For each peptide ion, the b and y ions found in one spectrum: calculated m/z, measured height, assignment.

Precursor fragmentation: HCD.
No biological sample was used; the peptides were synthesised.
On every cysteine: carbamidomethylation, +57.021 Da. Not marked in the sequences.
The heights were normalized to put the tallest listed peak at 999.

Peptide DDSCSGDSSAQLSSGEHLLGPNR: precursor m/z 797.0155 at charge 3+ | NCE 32
175.119 110 = y1
231.061 639 = b2
318.093 290 = b3
386.215 160 = y3
403.735 90 = y7^2+
443.236 999 = y4
478.124 40 = b4
496.767 40 = y9^2+
540.283 110 = y10^2+
556.320 519 = y5
565.156 30 = b5
583.799 310 = y11^2+
640.341 290 = y12^2+
669.404 250 = y6
704.371 240 = y13^2+
739.889 340 = y14^2+
783.405 360 = y15^2+
806.463 320 = y7
826.921 569 = y16^2+
884.435 200 = y17^2+
912.945 749 = y18^2+
935.506 40 = y8
956.461 809 = y19^2+
992.527 320 = y9
1036.477 180 = y20^2+
1079.559 380 = y10
1079.993 90 = y21^2+
1166.591 849 = y11
1279.675 420 = y12
1407.734 160 = y13
1478.771 40 = y14

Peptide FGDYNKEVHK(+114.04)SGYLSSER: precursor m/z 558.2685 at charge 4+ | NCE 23
175.119 20 = y1
196.100 10 = y3^2+
205.097 30 = b2
239.616 100 = y4^2+
296.158 110 = y5^2+
304.162 30 = y2
320.124 20 = b3
377.690 10 = y6^2+
391.194 230 = y3
459.569 50 = y11^3+
478.226 999 = y4
492.900 20 = b12^3+
545.281 20 = y13^3+
545.751 40 = b9^2+
547.255 260 = b13^3+
570.786 30 = y9^2+
583.296 10 = y14^3+
584.950 589 = b14^3+
591.310 230 = y5
613.960 110 = b15^3+
637.650 50 = y15^3+
639.315 20 = y10^2+
666.820 20 = b10^2+
675.992 140 = y16^3+
688.849 10 = y11^2+
695.000 310 = y17^3+
710.336 20 = b11^2+
738.847 40 = b12^2+
754.373 20 = y6
811.394 30 = y7
820.379 250 = b13^2+
854.368 40 = b7
876.921 100 = b14^2+
898.427 10 = y8

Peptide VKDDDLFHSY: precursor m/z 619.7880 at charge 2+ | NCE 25
182.081 679 = y1
228.171 240 = b2
269.113 290 = y2
343.198 90 = b3
406.172 200 = y3
458.225 50 = b4
485.735 240 = b8^2+
529.251 360 = b9^2+
553.241 70 = y4
570.254 679 = y9^2+
573.251 80 = b5
666.325 110 = y5
686.336 60 = b6
781.352 90 = y6
833.404 150 = b7
896.378 100 = y7
970.463 160 = b8
1011.405 999 = y8
1057.495 80 = b9
1139.500 50 = y9

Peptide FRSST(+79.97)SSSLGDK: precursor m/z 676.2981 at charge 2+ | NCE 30
147.113 619 = y1
262.140 380 = y2
304.177 160 = b2
319.161 999 = y3
432.245 260 = y4
478.241 100 = b4
519.277 220 = y5
606.309 180 = y6
659.255 110 = b5
693.341 729 = y7
920.351 180 = b8
1033.435 130 = b9
1048.419 130 = y10
1205.483 390 = b11

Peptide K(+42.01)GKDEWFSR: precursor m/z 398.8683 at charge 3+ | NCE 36
175.119 390 = y1
205.113 20 = y3^2+
228.134 90 = b2
236.132 20 = b4^2+
262.151 579 = y2
298.153 50 = y4^2+
356.229 50 = b3
409.219 999 = y3
471.256 190 = b4
595.299 230 = y4
600.299 140 = b5
724.341 70 = y5
839.368 130 = y6

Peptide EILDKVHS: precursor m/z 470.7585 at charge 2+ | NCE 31
106.050 40 = y1
243.109 659 = y2
243.134 270 = b2
293.153 40 = y5^2+
342.177 180 = y3
349.695 290 = y6^2+
406.237 140 = y7^2+
418.237 130 = b7^2+
470.272 999 = y4
585.299 639 = y5
698.383 849 = y6

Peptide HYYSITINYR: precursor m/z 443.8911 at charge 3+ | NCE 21
175.119 40 = y1
283.158 120 = y4^2+
301.130 130 = b2
333.682 170 = y5^2+
338.182 100 = y2
383.182 130 = b6^2+
452.225 999 = y3
464.193 90 = b3
551.225 539 = b4
565.309 659 = y4
664.309 290 = b5
666.357 799 = y5
765.357 200 = b6
779.441 10 = y6

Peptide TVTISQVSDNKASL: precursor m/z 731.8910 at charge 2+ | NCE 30
132.102 80 = y1
201.123 869 = b2
219.134 380 = y2
302.171 939 = b3
415.255 90 = b4
418.266 160 = y4
481.251 60 = y9^2+
502.287 90 = b5
532.309 210 = y5
622.828 80 = b12^2+
647.336 140 = y6
729.414 130 = b7
734.368 709 = y7
833.436 450 = y8
961.495 140 = y9
1048.527 999 = y10
1244.648 130 = b12
1262.659 450 = y12

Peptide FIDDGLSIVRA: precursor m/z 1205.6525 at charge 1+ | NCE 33
246.156 40 = y2
376.187 30 = b3
458.309 20 = y4
548.235 40 = b5
661.319 30 = b6
715.446 999 = y7
748.351 30 = b7
830.473 430 = y8
945.500 40 = y9
1116.605 60 = b10

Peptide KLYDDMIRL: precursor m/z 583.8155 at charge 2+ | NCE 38
132.102 20 = y1
242.186 60 = b2
288.203 60 = y2
401.287 40 = y3
405.250 20 = b3
532.328 300 = y4
647.354 350 = y5
762.381 240 = y6
766.344 20 = b6
879.428 10 = b7
925.445 999 = y7
1038.529 460 = y8

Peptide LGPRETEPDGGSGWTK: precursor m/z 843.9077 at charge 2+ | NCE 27
248.160 599 = y2
692.336 799 = y7
783.400 799 = b7
904.416 599 = y9
995.479 999 = b9
1253.576 400 = b13
1439.655 400 = b14